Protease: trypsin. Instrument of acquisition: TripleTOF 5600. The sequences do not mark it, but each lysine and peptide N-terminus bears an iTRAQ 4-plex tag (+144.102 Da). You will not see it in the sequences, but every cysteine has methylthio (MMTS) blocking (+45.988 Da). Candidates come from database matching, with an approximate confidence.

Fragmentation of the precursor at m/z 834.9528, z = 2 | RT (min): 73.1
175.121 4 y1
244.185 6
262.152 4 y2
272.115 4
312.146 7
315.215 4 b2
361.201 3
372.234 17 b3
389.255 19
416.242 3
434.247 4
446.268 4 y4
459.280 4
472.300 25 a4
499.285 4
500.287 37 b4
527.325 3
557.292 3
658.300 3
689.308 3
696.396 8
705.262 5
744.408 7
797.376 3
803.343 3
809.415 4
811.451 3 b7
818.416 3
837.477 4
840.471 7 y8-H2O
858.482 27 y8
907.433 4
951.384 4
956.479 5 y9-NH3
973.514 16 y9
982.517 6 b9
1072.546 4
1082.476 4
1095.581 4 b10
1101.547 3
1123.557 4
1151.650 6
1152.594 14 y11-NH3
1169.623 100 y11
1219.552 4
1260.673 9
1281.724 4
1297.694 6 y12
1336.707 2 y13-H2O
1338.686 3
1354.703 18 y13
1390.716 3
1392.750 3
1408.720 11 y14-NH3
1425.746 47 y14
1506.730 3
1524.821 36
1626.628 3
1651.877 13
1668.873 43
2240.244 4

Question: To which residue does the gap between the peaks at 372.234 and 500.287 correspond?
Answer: The residue mass of glutamine (Q) is 128.059, which matches the gap of 128.053.

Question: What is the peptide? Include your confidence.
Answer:
* VAGQPVDNGLQLASR, secure, 99%

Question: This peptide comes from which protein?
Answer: Chain-length determining protein (DN052_13100, A0A2W1K1B3), residues 75 to 89.